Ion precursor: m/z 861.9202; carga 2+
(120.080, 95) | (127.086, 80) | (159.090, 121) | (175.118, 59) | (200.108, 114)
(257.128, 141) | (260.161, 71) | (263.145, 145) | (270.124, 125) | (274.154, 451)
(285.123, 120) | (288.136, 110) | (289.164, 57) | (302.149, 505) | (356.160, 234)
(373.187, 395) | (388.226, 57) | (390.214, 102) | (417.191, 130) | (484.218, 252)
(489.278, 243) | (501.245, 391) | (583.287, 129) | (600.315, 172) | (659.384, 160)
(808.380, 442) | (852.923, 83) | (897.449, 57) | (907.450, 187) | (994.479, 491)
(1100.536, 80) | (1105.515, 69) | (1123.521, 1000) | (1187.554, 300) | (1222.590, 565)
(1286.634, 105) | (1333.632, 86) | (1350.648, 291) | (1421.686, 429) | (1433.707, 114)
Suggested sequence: (+26)-QFAQVESVC(mmts)GITVNR (more likely than not, 70%); or another sequence or form (less likely, 30%)
Annotated peaks: 120.08 -> F immonium; 127.09 -> a1; 175.12 -> y1; 274.15 -> a2; 285.12 -> b2-NH3; 289.16 -> y2; 302.15 -> b2; 356.16 -> b3-NH3; 373.19 -> b3; 388.23 -> y3; 484.22 -> b4-NH3; 489.28 -> y4; 501.25 -> b4; 583.29 -> b5-NH3; 600.32 -> b5; 659.38 -> y6; 808.38 -> y7; 897.45 -> b8-H2O; 907.45 -> y8; 994.48 -> y9; 1105.52 -> y10-H2O; 1123.52 -> y10; 1222.59 -> y11; 1333.63 -> y12-NH3; 1350.65 -> y12; 1421.69 -> y13

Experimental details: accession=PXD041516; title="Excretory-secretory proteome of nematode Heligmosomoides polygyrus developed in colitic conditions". The analysed material came from Heligmosomoides polygyrus bakeri. Sample details: material: excretory-secretory products; time: L4 stage (6 days post infection). Enzymatic digestion was performed using trypsin. The measurements were made on LTQ Orbitrap Elite.